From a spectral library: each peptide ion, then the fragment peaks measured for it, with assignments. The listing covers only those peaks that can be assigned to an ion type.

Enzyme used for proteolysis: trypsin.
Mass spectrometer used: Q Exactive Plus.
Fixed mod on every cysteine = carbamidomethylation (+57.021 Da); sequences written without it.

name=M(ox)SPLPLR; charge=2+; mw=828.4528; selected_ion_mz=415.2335
m/z            Rel. Int. %    assignment
60.045         2              imm(S)
70.066         17             imm(P)
86.097         9              imm(L/I)
171.076        7              b(2)-CH4SO
175.119        8              y(1)
235.074        15             b(2)
249.673        2              y(4)++
298.199        18             y(5)++
308.197        2              int PLP
421.281        2              int PLPL
498.338        22             y(4)
578.363        6              y(5)-NH3
595.391        100            y(5)
Reliability: fairly high, 90%

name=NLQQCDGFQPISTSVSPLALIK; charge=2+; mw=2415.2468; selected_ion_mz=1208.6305
m/z            Rel. Int. %    assignment
200.139        8              a(2)
228.134        5              b(2)
257.124        9              int QQ
260.197        4              y(2)
282.180        5              int PLA
333.086        5              int CDG
356.192        14             b(3)
369.213        4              int SPLA
373.280        7              y(3)
395.264        7              int PLAL
404.120        3              int QCD
444.317        8              y(4)
480.153        3              int CDGF
484.250        7              b(4)
508.349        4              int PLALI
644.277        4              b(5)
654.452        33             y(6)
741.485        28             y(7)
759.310        3              b(6)
840.553        5              y(8)
927.584        13             y(9)
945.386        3              b(8)-H2O
946.372        10             b(8)-NH3
963.399        7              b(8)
1028.632       11             y(10)
1074.426       6              b(9)-NH3
1091.452       8              b(9)
1115.664       34             y(11)
1228.748       3              y(12)
1307.783       5              y(13)-H2O
1325.802       100            y(13)
1435.859       5              y(14)-H2O
1436.836       16             y(14)-NH3
1453.862       11             y(14)
1600.921       5              y(15)
1657.953       13             y(16)
1772.979       9              y(17)
1933.004       11             y(18)
2061.056       3              y(19)
Reliability: high, 99%

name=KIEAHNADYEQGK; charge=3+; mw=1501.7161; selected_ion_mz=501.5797
m/z            Rel. Int. %    assignment
110.072        60             imm(H)
129.102        100            y(1)-H2O
130.087        10             y(1)-NH3
136.076        12             imm(Y)
147.112        25             y(1)
204.134        29             y(2)
281.653        8              b(5)-NH3++
314.182        22             y(3)-H2O
315.166        13             y(3)-NH3
332.193        20             y(3)
425.246        7              b(4)-NH3
451.229        7              int IEAH
461.238        8              y(4)
531.232        7              y(9)++
624.299        21             y(5)
739.326        24             y(6)
810.359        11             y(7)
924.403        25             y(8)
Reliability: high, 99%

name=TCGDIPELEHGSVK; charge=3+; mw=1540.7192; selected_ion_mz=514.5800
m/z            Rel. Int. %    assignment
110.071        28             imm(H)
129.102        51             y(1)-H2O
130.086        22             y(1)-NH3
133.043        12             imm(C(cam))
147.113        25             y(1)
234.092        18             a(2)
262.085        27             b(2)
286.140        5              int GDI
333.086        55             int CGD
340.188        12             int IPE
390.234        21             y(4)
434.132        20             b(4)
498.256        48             y(9)++
527.294        36             y(5)
547.219        6              b(5)
606.292        15             int PELEH
638.330        10             y(6)-H2O
656.334        26             y(6)
769.420        43             y(7)
898.465        26             y(8)
977.507        10             y(9)-H2O
995.512        100            y(9)
Reliability: high, 99%

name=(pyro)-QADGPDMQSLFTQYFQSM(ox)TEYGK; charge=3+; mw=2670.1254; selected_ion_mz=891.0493
m/z            Rel. Int. %    assignment
201.122        7              int SL
204.133        31             y(2)
213.086        26             int PD
230.112        21             int TQ
270.107        29             a(3)
276.130        7              int FQ
298.102        8              b(3)
348.187        6              int SLF
355.122        10             b(4)
367.194        32             y(3)
385.133        22             int DGPD
496.239        18             y(4)
549.189        40             b(6)-H2O
567.202        100            b(6)
597.284        18             y(5)
698.240        18             b(7)
767.354        28             y(7)-CH4SO
831.348        53             y(7)
895.312        7              b(9)-H2O
942.395        8              y(8)-NH3
959.414        25             y(8)
1008.417       10             b(10)-H2O
1042.482       27             y(9)-CH4SO
1106.471       50             y(9)
1269.544       24             y(10)
Reliability: high, 99%